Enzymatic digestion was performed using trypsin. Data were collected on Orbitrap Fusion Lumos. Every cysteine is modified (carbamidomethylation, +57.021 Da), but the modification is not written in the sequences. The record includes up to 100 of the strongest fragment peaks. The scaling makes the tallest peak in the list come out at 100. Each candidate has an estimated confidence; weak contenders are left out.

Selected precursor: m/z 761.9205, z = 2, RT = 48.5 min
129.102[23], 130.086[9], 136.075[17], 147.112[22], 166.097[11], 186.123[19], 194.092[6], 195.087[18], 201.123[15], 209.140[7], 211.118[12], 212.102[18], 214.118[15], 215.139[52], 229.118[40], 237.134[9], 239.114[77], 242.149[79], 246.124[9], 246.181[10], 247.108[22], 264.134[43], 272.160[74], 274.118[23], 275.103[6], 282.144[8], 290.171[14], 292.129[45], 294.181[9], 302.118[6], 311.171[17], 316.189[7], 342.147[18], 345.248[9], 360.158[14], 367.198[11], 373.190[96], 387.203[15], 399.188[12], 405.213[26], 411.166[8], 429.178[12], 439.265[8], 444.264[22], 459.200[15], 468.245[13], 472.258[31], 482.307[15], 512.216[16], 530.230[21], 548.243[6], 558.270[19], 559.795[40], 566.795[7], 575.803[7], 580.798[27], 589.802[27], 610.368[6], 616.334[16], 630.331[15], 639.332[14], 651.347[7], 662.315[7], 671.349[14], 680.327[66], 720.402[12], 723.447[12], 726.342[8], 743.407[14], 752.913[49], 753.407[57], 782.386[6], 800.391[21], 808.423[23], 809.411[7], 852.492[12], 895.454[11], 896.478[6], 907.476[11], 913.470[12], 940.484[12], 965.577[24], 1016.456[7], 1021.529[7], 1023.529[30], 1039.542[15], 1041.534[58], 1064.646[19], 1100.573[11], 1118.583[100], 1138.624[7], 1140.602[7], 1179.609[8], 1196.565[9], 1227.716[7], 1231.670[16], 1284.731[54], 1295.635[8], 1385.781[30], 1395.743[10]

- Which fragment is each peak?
  147.112 → y1 +K
246.181 → y2 +V
345.248 → y3 +V
482.307 → y4 +H
610.368 → y5 +Q
723.447 → y6 +L
852.492 → y7 +E
965.577 → y8 +I
1064.646 → y9 +V
1227.716 → y10 +Y
1284.731 → y11 +G
1385.781 → y12 +T
239.114 → b2 +HT
459.200 → b4 +GY
558.270 → b5 +V
671.349 → b6 +I
800.391 → b7 +E
913.470 → b8 +L
1041.534 → b9 +Q
589.802 → b10++ +H
639.332 → b11++ +V
129.102 → y1-H2O
130.086 → y1-NH3
782.386 → b7-H2O
895.454 → b8-H2O
1023.529 → b9-H2O
580.798 → b10-H2O++
630.331 → b11-H2O++
211.118 → a2
752.913 → prec-H2O++
753.407 → prec-NH3++
136.075 → immonium Y

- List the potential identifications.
  HTGYVIELQHVVK
Assignment confidence: confident, 99%
Probable co-eluting peptide: QYLPNVKPDSSFK (2+, m/z 761.90): b2 292.129, y2 294.181, b3 405.213, y4 468.245, y6 680.327, y7 808.423, y9 1021.529, y10 1118.583, y11 1231.670